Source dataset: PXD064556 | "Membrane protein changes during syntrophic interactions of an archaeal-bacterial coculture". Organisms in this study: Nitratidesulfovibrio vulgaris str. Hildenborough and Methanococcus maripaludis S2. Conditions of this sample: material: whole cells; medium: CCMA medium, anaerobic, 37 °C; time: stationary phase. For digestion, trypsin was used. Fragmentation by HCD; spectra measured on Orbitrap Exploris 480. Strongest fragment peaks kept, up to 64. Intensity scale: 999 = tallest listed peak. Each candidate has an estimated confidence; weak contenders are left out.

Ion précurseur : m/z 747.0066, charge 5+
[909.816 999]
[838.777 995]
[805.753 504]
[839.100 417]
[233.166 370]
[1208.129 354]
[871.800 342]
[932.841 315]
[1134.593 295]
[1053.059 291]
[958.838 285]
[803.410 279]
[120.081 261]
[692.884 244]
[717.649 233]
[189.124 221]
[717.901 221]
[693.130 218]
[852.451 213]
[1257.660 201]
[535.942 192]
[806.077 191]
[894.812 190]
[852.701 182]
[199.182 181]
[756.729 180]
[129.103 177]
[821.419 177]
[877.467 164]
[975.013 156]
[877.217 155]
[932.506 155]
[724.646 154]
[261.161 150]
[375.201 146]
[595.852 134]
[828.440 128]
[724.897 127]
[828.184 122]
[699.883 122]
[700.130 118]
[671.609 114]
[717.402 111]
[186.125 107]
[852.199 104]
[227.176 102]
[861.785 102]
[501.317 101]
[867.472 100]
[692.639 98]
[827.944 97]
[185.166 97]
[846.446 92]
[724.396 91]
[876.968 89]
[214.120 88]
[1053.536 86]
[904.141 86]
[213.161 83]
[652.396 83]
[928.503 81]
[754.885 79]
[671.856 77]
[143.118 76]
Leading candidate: IIVPHAEELEIISRVEPTVPPEWFKPYADTVR
Confidence: 60%
Measured neutral mass: 3729.997 Da
Annotation:
803.410 → y13++
120.081 → Imm-F
535.942 → y13+++
199.182 → a2+
821.419 → y7+
227.176 → b2+
867.472 → y22+++
754.885 → y12++